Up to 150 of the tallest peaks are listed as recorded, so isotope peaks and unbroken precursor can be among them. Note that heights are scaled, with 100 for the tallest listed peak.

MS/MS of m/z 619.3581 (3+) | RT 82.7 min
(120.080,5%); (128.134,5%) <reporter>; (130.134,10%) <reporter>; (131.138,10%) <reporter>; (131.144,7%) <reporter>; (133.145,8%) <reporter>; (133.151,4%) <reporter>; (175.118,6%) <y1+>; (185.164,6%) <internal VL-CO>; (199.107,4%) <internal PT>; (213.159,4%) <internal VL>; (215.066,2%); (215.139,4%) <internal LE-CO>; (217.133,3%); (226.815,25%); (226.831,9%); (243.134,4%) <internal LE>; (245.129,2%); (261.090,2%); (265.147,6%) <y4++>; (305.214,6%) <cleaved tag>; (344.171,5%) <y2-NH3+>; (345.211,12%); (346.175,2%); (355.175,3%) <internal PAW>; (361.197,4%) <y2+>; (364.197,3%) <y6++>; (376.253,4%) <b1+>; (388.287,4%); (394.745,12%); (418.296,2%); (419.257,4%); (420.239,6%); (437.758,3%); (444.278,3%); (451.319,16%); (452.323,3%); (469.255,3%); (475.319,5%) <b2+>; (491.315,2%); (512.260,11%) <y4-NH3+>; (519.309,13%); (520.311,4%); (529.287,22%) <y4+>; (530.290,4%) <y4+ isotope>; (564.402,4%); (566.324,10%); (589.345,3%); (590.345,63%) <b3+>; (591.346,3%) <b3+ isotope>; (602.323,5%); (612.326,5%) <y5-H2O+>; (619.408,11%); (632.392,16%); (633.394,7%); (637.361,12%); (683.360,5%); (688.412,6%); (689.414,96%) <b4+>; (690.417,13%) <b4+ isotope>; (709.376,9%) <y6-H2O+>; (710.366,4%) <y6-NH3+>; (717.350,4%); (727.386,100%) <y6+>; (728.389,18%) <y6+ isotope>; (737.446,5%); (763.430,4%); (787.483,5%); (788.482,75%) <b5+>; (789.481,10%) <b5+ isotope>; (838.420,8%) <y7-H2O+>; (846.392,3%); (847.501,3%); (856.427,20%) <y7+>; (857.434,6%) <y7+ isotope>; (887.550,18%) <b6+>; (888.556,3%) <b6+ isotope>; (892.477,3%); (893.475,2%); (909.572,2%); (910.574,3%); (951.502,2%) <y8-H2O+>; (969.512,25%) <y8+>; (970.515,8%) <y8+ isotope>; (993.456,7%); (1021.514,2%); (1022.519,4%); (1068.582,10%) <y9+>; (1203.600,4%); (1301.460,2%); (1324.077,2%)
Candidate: (+304.21)-AVDVVVLEPTPAWR [0.99]
Calculated mass: 1855.0528 Da
Backbone bonds with an ion: 11 of 13
Order not fixed by the main ion series: P9-T10, P11-A12

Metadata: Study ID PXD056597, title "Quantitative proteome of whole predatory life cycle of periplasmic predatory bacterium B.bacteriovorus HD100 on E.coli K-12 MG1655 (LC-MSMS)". The sample was obtained from Bdellovibrio bacteriovorus HD100. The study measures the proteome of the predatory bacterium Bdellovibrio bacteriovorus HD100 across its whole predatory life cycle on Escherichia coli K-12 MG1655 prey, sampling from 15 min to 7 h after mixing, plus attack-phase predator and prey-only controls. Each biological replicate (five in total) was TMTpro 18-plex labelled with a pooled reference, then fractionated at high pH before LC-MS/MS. The peptides result from digestion with trypsin. Instrument: Orbitrap Fusion Lumos.